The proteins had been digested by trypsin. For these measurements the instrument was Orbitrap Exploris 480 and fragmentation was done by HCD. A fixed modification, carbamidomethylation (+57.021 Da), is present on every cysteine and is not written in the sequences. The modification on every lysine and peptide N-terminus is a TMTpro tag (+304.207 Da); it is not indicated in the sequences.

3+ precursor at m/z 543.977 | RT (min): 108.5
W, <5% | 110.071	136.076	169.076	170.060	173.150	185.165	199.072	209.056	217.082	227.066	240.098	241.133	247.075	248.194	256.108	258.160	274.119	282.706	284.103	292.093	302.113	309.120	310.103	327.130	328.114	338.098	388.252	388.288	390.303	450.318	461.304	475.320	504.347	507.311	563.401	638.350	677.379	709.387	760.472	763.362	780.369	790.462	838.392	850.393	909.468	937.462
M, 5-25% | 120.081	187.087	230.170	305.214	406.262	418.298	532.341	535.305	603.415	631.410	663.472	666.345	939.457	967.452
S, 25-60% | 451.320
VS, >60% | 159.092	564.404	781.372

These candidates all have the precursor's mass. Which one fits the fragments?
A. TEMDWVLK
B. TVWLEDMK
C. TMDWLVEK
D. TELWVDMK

A: TEMDWVLK. Matched b and y fragment ions: 9 for A, 2 for B, 3 for C and 3 for D.

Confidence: 0.99
Fragment annotation: {"451.320": "y1", "564.404": "y2", "282.706": "y2²⁺", "663.472": "y3", "406.262": "b1", "535.305": "b2", "666.345": "b3", "781.372": "b4", "967.452": "b5", "763.362": "b4-H2O", "507.311": "a2", "638.350": "a3", "939.457": "a5", "247.075": "int MD", "274.119": "int DW-CO", "302.113": "int DW", "159.092": "W immonium", "305.214": "whole tag"}